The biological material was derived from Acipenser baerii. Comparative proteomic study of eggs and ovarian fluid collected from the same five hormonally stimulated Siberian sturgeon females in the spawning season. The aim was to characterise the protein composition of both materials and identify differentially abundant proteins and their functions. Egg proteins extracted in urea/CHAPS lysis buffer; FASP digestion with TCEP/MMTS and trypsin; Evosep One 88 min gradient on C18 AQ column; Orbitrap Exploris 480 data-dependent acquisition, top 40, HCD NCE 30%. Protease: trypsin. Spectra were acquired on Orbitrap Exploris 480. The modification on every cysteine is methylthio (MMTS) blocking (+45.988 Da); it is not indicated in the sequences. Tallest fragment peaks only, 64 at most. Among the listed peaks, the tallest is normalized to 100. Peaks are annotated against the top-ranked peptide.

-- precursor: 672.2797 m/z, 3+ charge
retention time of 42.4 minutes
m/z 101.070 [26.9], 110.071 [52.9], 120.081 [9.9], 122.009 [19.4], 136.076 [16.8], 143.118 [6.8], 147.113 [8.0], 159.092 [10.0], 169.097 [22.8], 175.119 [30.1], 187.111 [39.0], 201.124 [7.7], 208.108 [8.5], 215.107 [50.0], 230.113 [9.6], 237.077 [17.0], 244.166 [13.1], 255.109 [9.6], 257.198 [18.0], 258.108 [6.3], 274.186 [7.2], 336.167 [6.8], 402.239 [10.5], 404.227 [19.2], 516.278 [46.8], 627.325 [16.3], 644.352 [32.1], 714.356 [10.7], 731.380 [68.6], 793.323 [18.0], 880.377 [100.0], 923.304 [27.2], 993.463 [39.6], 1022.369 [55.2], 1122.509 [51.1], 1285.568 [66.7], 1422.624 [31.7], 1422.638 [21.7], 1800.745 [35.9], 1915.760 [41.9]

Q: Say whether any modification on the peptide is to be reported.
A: No.

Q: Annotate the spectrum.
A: y1 175.119 | y2 274.186 | y5 644.352 | y6 731.380 | y7 880.377 | y8 993.463 | y9 1122.509 | y10 1285.568 | y11 1422.624 | y14 1800.745 | y15 1915.760 | b8 1022.369 | y5-NH3 627.325 | y6-NH3 714.356 | a2 187.111 | internal-TQ 230.113 | Q immonium 101.070 | H immonium 110.071 | Y immonium 136.076

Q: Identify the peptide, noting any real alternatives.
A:
  VDCTQHYEICSQNQVR	99%